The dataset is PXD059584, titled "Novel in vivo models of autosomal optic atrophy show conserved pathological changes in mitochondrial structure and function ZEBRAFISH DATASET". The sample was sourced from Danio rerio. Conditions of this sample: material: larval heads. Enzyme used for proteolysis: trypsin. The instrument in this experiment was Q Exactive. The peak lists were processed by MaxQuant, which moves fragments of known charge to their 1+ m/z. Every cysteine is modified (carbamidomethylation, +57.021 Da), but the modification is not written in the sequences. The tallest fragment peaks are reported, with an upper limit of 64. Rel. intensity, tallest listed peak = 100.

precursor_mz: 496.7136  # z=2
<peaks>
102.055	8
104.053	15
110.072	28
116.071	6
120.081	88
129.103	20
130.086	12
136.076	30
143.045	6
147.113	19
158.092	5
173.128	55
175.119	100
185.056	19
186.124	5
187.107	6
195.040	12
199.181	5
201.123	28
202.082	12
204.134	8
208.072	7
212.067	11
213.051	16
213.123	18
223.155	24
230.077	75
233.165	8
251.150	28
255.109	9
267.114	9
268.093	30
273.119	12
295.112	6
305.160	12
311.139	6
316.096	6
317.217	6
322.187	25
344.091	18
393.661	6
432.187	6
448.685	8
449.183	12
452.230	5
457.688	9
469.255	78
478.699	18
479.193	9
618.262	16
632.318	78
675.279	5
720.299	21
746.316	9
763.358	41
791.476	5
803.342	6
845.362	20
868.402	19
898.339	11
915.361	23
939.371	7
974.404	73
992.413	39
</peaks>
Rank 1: DNMYFFR [good, 90%]
Modifications: none
Calculated mass: 991.4222 Da
Mass error: -9.6 ppm
Share of listed intensity explained: 47%
Bond coverage: 5 of 6
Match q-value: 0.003
Protein: Titin isoform X1 (ttn.1, A0AC58GHJ4)
Precursor neutral mass: 991.413 Da
Residues the ladder does not order: D1-N2
Fragment assignments: 175.12 y(1) | 322.19 y(2) | 469.26 y(3) | 632.32 y(4) | 763.36 y(5) | 230.08 b(2) | 158.09 y(1)-NH3 | 305.16 y(2)-NH3 | 452.23 y(3)-NH3 | 212.07 b(2)-H2O | 213.05 b(2)-NH3 | 344.09 b(3)-NH3 | 202.08 a(2) | 267.11 internal MY-CO | 295.11 internal MY | 311.14 internal YF | 104.05 immonium M | 120.08 immonium F | 136.08 immonium Y